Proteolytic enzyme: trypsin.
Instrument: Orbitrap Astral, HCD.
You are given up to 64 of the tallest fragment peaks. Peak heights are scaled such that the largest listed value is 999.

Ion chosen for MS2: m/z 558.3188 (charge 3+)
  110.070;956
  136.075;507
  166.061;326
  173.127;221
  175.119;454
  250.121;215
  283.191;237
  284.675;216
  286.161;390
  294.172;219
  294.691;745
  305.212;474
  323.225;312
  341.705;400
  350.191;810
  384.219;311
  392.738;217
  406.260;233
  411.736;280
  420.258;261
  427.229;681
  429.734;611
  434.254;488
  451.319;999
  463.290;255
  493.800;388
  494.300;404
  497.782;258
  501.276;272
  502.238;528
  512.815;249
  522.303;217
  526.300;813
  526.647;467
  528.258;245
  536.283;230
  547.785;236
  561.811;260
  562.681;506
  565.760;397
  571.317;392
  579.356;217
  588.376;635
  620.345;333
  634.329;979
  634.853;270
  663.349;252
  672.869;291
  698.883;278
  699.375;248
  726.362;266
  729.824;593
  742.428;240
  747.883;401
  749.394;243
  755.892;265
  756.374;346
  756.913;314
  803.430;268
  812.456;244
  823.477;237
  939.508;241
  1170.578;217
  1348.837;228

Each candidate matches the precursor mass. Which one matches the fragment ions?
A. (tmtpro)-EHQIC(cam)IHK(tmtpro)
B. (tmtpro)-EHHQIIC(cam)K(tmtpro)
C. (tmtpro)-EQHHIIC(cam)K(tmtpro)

Result: A, (tmtpro)-EHQIC(cam)IHK(tmtpro).

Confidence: very strong, 98%
Fragment assignments: 451.319 is y1+ | 588.376 is y2+ | 294.691 is y2++ | 620.345 is y7++ | 434.254 is b1+ | 571.317 is b2+ | 286.161 is b2++ | 699.375 is b3+ | 350.191 is b3++ | 812.456 is b4+ | 406.260 is a1+ | 110.070 is H immonium | 305.212 is whole tag